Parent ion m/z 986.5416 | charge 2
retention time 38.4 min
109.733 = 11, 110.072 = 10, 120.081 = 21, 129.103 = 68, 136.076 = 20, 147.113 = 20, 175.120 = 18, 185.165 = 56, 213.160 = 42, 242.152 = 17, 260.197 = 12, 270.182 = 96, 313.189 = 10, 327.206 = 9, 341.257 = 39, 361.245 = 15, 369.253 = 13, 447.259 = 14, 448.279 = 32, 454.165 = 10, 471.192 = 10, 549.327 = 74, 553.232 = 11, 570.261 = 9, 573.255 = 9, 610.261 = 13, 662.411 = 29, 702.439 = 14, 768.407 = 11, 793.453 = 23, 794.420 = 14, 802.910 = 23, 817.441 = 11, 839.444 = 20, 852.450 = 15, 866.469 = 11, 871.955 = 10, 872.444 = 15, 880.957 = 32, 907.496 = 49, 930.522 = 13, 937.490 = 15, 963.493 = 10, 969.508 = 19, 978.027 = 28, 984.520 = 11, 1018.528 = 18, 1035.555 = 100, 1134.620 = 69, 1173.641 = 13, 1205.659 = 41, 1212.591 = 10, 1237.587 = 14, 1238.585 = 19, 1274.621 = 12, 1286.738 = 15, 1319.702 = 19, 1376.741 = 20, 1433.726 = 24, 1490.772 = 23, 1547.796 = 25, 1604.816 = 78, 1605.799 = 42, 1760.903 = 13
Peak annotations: 129.103 -> y1-H2O; 978.027 -> precursor-NH3²⁺; 147.113 -> y1; 242.152 -> b2; 1286.738 -> y11; 447.259 -> y4; 1173.641 -> y10; 930.522 -> y8; 817.441 -> y7; 573.255 -> b5
Best hit: IQSDEILDKIEQISNVK (90%)
PTMs: none
Calculated monoisotopic mass: 1971.0524 Da
Precursor mass error: +8.2 ppm
Backbone bonds with an ion: 8 of 16
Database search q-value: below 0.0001
Protein's organism: Methanococcus maripaludis

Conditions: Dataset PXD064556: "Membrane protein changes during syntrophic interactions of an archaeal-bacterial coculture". Organisms in this study: Nitratidesulfovibrio vulgaris str. Hildenborough and Methanococcus maripaludis S2. Sample conditions: material: whole cells; medium: CCMA medium, anaerobic, 37 °C; time: stationary phase. Proteins were subjected to digestion with trypsin. Fragment spectra were generated by HCD and measured on Orbitrap Exploris 480.